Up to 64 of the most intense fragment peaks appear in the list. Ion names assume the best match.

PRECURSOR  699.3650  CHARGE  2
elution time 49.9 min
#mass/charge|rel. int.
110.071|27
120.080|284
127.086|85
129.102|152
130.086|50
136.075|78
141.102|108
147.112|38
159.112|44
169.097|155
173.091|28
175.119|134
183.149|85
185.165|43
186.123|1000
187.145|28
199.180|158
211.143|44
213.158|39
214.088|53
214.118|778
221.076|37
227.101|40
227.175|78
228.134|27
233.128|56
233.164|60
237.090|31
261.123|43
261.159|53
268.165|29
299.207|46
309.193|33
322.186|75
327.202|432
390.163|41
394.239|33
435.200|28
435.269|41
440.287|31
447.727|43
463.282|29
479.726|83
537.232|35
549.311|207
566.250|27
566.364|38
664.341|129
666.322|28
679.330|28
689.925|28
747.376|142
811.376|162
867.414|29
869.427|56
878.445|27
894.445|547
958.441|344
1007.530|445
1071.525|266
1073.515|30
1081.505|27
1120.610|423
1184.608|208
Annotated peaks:
175.119  y_1 +R
322.186  y_2 +F
435.269  y_3 +I
549.311  y_4 +N
664.341  y_5 +D
811.376  y_6 +M[+15.9949]
958.441  y_7 +F
479.726  y_7^2
1071.525  y_8 +L
1184.608  y_9 +L
214.118  b_2 +NV
327.202  b_3 +L
440.287  b_4 +L
747.376  y_6-CH4SO
894.445  y_7-CH4SO
447.727  y_7-CH4SO^2
1007.530  y_8-CH4SO
1120.610  y_9-CH4SO
309.193  b_3-H2O
186.123  a_2
299.207  a_3
185.165  internal VL-CO
199.180  internal LL-CO
213.158  internal VL
227.175  internal LL
228.134  internal NI
233.164  internal LF-CO
261.159  internal LF
120.080  imm(F)
Interpretation: NVLLFM[+15.9949]DNIFR (confident, 99%)
Backbone bonds with an ion: 9 of 10 | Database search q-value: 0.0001 | Neutral mass: 1396.715 Da

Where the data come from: Cleavage enzyme: trypsin. Fragmentation by HCD; spectra measured on Orbitrap Exploris 480.